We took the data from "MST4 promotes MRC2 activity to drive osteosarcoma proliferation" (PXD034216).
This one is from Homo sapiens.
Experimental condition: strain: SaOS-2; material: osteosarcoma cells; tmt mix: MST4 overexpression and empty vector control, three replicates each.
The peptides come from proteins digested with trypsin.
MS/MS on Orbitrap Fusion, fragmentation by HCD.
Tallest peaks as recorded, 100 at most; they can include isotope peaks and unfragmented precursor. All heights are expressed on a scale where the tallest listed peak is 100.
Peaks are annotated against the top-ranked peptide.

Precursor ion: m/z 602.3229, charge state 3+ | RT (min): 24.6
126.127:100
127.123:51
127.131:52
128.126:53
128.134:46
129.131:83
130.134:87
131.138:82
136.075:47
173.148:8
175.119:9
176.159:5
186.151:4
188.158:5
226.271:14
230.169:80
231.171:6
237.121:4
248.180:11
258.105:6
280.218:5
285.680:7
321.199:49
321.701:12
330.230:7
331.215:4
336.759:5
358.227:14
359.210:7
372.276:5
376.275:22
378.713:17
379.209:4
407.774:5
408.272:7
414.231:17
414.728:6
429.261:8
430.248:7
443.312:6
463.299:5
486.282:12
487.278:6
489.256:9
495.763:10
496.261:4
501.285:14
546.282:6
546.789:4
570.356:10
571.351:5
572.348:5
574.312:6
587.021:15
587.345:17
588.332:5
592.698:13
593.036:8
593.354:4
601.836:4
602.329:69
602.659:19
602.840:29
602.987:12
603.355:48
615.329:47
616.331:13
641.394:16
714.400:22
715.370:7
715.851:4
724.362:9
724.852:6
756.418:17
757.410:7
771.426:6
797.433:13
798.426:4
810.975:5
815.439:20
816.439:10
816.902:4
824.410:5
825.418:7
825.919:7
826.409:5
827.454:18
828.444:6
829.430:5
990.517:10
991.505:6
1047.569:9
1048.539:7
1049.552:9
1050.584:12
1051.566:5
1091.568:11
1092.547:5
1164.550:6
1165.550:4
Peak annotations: 126.127 reporter, 127.123 reporter, 127.131 reporter, 128.126 reporter, 128.134 reporter, 129.131 reporter, 130.134 reporter, 131.138 reporter, 136.075 imm. Y, 230.169 tag ion, 231.171 tag ion isotope, 258.105 internal AGE, 285.680 y2++, 321.199 y3++, 321.701 y3++ isotope, 330.230 a1+, 358.227 b1+, 376.275 y1+, 378.713 y4++, 414.231 y5++, 429.261 b2+, 486.282 b3+, 495.763 y6++, 496.261 y6++ isotope, 546.282 y7++, 546.789 y7++ isotope, 570.356 y2+, 615.329 b4+, 616.331 b4+ isotope, 641.394 y3+, 714.400 b5+, 715.370 y11-H2O++, 715.851 y11-NH3++, 724.362 y11++, 756.418 y4+, 797.433 b6-H2O+, 798.426 b6-NH3+, 815.439 b6+, 816.439 b6+ isotope, 827.454 y5+, 990.517 y6+, 1049.552 b8+, 1091.568 y7+, 1164.550 b9+, 1165.550 b9+ isotope
Top candidate: [TMT6plex]-QAGEVTYADAH[Carbamidomethyl]K[TMT6plex], 90%
Modified residues: a TMT 6/10/11-plex tag on the N-terminus, carbamidomethylation on H11 and a TMT 6/10/11-plex tag on K12
Elemental formula: C73[13C]8H127N19[15N]2O25
Calculated mass: 1803.9521 Da
Mass error: -2.9 ppm
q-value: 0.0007
Order taken from the database: none